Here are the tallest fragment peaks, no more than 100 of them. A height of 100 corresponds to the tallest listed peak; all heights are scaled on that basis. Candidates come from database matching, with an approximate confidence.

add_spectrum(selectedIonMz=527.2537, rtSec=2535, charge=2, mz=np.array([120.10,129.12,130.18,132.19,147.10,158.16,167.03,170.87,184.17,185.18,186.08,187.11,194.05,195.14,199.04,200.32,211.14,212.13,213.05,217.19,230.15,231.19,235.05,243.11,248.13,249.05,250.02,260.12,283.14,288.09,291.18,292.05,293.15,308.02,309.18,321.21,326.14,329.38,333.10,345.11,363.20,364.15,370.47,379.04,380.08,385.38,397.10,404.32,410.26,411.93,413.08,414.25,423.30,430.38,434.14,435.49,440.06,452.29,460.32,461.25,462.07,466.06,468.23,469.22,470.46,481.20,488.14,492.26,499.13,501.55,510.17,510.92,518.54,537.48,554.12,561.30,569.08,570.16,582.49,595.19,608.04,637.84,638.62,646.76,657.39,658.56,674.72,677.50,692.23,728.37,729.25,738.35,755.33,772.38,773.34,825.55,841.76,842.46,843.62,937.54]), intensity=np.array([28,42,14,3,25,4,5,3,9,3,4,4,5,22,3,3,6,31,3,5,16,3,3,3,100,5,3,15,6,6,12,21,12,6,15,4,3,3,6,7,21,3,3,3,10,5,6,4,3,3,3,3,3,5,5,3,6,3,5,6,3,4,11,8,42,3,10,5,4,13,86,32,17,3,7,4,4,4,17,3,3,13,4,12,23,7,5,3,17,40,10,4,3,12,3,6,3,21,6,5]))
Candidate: NPNAFFDTK (99%)
Molecular formula: C48H68N12O15
Observed mass: 1052.493 Da
Residues the ladder does not order: none
Identified fragments: immonium F (120.10), y1-H2O (129.12), y1 (147.10), a2 (184.17), b2-H2O (194.05), b2-NH3 (195.14), b2 (212.13), y2-H2O (230.15), y2 (248.13), b3-NH3 (309.18), b3 (326.14), y3 (363.20), y3 M+1 (364.15), b4-NH3 (380.08), b4 (397.10), y8++ (470.46), y4-H2O (492.26), y4 (510.17), precursor-H2O++ (518.54), y5 (657.39), y5 M+1 (658.56), y6 (728.37), y6 M+1 (729.25), y7 (842.46), y7 M+1 (843.62)

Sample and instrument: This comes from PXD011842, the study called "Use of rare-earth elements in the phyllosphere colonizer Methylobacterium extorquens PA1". The biological material was derived from Methylorubrum extorquens PA1. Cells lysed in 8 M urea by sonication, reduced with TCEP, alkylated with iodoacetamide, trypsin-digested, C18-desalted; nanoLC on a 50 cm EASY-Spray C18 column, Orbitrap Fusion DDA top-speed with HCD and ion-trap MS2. Protease used: trypsin. The instrument was Orbitrap Fusion, and the fragmentation method was HCD. Fragment m/z values are accurate only to about 0.5.